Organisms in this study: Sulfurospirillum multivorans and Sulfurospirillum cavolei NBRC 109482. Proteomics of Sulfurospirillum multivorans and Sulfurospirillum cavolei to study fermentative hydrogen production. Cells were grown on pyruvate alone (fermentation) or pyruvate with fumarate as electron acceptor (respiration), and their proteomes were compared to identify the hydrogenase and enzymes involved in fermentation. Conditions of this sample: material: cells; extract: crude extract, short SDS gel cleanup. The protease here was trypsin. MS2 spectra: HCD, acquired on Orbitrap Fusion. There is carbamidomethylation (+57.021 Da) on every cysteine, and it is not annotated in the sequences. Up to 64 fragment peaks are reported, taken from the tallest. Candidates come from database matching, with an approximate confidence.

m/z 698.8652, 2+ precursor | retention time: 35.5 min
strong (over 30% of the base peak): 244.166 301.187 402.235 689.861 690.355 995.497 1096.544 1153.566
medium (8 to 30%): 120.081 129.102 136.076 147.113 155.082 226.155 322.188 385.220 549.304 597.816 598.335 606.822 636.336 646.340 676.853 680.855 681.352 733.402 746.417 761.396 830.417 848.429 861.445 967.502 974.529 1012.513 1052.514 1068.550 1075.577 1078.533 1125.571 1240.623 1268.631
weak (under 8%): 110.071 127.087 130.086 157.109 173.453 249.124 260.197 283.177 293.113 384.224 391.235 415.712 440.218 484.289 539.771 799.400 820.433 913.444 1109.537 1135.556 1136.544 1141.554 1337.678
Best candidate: RVEVNYSFTGPK, probability 99%
Taxon: Sulfurospirillum multivorans
Measured neutral mass: 1395.716 Da
Fragment ions:
y1+ 147.113
y2+ 244.166
y3+ 301.187
y4+ 402.235
y5+ 549.304
y6+ 636.336
y7+ 799.400
y8+ 913.444
y9+ 1012.513
y10+ 1141.554
y11+ 1240.623
b3+ 385.220
b4+ 484.289
b5+ 598.335
b6+ 761.396
b7+ 848.429
b8+ 995.497
b9+ 1096.544
b10+ 1153.566
y1-H2O+ 129.102
y1-NH3+ 130.086
y2-H2O+ 226.155
y3-H2O+ 283.177
y4-H2O+ 384.224
b7-H2O+ 830.417
b7-H2O++ 415.712
b9-H2O+ 1078.533
b9-H2O++ 539.771
b10-H2O+ 1135.556
b10-NH3+ 1136.544
a6+ 733.402
a7+ 820.433
a8+ 967.502
a9+ 1068.550
a10+ 1125.571
precursor-H2O++ 689.861
precursor-NH3++ 690.355
int GP-CO 127.087
int GP 155.082
int FT 249.124
imm(F) 120.081
imm(Y) 136.076